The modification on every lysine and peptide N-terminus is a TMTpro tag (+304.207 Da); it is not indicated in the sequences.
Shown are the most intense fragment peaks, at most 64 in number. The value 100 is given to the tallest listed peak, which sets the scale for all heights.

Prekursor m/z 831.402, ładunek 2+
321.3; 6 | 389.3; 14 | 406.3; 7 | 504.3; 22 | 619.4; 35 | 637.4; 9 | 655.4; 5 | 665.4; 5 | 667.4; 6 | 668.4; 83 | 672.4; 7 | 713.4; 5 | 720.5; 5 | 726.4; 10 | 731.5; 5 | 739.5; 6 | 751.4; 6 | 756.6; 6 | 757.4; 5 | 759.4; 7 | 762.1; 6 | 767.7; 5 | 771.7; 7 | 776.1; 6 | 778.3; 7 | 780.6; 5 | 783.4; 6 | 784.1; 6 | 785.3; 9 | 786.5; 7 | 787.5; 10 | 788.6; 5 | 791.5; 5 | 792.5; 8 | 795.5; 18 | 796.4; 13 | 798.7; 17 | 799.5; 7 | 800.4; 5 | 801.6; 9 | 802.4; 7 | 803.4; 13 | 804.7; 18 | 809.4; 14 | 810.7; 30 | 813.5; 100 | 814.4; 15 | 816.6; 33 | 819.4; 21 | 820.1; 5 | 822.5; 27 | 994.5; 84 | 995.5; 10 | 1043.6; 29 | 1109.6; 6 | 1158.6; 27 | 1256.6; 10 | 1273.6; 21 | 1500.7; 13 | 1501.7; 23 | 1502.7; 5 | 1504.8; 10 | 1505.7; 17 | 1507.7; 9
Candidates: {"TFDYPDDDITR": "99%"}
PTMs: only the fixed ones
Formula: C67[13C]7H109N15[15N]2O26
Calculated monoisotopic mass: 1660.7905 Da
Backbone bonds with an ion: 6 of 10
Protein match: Odorant-binding protein 44a, isoform A (Obp44a, Q7K084)
Location: 52-62
Residues the ladder does not order: Y4-D6, I9-R11
Assigned peaks:
813.5,b4-H2O
994.5,y8
668.4,b3
619.4,y5
1043.6,b6
1158.6,b7
822.5,precursor-H2O^2+
504.3,y4
1273.6,b8
389.3,y3
803.4,a4
995.5,y8 isotope
1256.6,y10
406.3,b1
1109.6,y9

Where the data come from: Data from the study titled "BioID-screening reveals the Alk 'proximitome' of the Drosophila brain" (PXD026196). Sample organism: Drosophila melanogaster. The study maps proteins in proximity to the receptor tyrosine kinase Alk in the Drosophila larval brain by in vivo proximity labelling with BirA*, TurboID and miniTurbo fused to endogenous Alk via CRISPR/Cas9 knock-in. Biotinylated proteins were enriched on streptavidin and quantified by multiplexed TMTpro LC-MS/MS against control brains. Sample details: material: larval brain; extract: streptavidin pull-down of biotinylated proteins. The digesting enzyme was trypsin. How were the spectra acquired? On Orbitrap Fusion Lumos, using CID. Low-resolution MS/MS; allow 0.5 m/z on fragment masses.